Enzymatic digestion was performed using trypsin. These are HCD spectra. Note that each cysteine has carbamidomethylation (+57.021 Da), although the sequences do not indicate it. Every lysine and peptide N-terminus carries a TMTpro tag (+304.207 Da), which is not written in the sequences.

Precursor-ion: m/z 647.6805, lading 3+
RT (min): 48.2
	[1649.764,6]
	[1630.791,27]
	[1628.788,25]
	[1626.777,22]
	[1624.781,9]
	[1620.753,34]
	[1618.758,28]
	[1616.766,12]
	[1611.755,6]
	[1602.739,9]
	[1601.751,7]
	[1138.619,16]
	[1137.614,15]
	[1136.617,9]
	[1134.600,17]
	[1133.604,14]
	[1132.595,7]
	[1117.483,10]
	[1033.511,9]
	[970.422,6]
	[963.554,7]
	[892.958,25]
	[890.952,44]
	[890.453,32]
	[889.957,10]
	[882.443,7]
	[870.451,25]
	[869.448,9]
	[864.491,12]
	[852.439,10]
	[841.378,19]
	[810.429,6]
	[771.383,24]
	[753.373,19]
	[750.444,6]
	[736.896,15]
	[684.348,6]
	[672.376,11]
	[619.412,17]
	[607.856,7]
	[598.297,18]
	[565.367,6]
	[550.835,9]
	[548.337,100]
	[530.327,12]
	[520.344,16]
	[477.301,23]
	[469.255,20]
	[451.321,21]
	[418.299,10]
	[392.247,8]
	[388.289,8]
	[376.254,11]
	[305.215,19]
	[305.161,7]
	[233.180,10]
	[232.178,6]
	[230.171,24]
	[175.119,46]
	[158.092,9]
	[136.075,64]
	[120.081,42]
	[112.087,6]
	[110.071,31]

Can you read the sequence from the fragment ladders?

Precursor: m/z 647.6805; charge: 3+; neutral mass: 1940.020 Da.

The y ladder begins at 19.018 (water plus a proton) and is read from the C-terminus:
y1 175.119: +156.101 = R
y3 469.255: +294.136 = a gap consistent with F + F
y4 598.297: +129.042 = E
y6 841.378: +243.081 = a gap that fits D + Q, or E + N, or G + W (order open)
y7 970.422: +129.044 = E
y8 1117.483: +147.061 = F
Gap between the last y ion and the whole peptide (MH+): 823.54 = a gap that fits K(+304.21) + S, after taking off the terminal +304.21 (order open)

So far the sequence reads <823.54>FE<243.081>E<294.136>R, with masses in place of the unread parts.

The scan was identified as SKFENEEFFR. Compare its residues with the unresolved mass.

The gap of 823.54 is [TMTpro]-SK[TMTpro], calculated 823.541.
The gap of 243.081 is NE, calculated 243.086.
The gap of 294.136 is FF, calculated 294.137.
Total: 1940.029 Da calculated, 1940.020 Da from the precursor.

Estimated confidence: secure, 99%
Fragment ions: 175.119 y1, 469.255 y3, 598.297 y4, 841.378 y6, 970.422 y7, 1117.483 y8, 392.247 b1, 550.835 b4 2+, 607.856 b5 2+, 672.376 b6 2+, 736.896 b7 2+, 810.429 b8 2+, 158.092 y1-NH3, 305.161 y2-NH3, 477.301 b3-H2O 2+, 112.087 imm. R-NH3, 120.081 imm. F, 305.215 tag ion